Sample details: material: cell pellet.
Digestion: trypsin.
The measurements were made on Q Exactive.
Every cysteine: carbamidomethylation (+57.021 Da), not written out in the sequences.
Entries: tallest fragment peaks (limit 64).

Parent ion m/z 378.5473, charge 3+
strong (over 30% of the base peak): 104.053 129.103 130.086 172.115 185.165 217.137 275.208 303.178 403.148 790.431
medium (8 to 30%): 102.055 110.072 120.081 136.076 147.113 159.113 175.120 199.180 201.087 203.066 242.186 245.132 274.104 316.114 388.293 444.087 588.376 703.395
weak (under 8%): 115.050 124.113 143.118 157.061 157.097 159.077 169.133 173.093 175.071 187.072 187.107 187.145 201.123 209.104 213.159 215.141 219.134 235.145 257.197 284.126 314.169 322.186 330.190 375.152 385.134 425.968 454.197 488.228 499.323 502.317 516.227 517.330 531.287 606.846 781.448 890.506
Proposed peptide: MLVSDAELKK (0.99)
Modifications: none
Calculated mass: 1132.6162 Da
Matched intensity: 58%
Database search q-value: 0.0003
Protein: Basic membrane protein (tpn39b, A0A0B7GTT8)
Position in protein: 348-357
Observed mass: 1132.620 Da
Interpreted peaks: Imm-E (102.055), Imm-M (104.053), y1-H2O (129.103), y1-NH3 (130.086), y1 (147.113), a2 (217.137), b2 (245.132), y2-H2O (257.197), internal SDA (274.104), y2 (275.208), internal AEL (314.169), internal DAE (316.114), y3 (388.293), internal SDAE (403.148), y4-H2O (499.323), y4 (517.330), y5 (588.376), y6 (703.395), y7 (790.431)